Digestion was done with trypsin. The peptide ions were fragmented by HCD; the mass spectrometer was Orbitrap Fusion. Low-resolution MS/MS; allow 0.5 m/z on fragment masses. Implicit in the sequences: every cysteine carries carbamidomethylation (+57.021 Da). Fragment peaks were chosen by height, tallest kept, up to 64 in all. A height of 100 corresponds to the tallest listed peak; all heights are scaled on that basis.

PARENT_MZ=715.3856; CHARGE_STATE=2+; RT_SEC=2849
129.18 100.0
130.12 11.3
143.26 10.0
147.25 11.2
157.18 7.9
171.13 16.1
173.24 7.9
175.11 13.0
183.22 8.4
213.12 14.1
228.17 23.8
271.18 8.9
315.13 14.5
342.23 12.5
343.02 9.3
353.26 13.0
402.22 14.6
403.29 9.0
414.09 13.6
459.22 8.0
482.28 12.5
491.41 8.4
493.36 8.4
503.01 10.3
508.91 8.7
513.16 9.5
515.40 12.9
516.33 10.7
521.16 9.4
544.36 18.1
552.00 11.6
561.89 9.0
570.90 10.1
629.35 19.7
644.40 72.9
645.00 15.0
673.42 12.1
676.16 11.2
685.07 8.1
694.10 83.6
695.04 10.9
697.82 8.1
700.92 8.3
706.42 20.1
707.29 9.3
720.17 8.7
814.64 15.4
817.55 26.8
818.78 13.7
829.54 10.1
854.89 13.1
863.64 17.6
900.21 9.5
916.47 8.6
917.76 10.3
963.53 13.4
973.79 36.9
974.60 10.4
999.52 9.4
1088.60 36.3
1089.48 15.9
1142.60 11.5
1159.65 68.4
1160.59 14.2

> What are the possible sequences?
(+43.01)-VKADGSGVELANVK
P(correct): 0.85
Competing matches: something else, probability 0.15

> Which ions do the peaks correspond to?
147.25: y1
544.36: y5
673.42: y6
829.54: y8
916.47: y9
459.22: y9++
973.79: y10
1088.60: y11
1159.65: y12
644.40: y13++
143.26: b1
271.18: b2
342.23: b3
999.52: b10
129.18: y1-H2O
228.17: y2-H2O
1142.60: y12-NH3
706.42: prec-H2O++
974.60: y10 M+1
1089.48: y11 M+1
1160.59: y12 M+1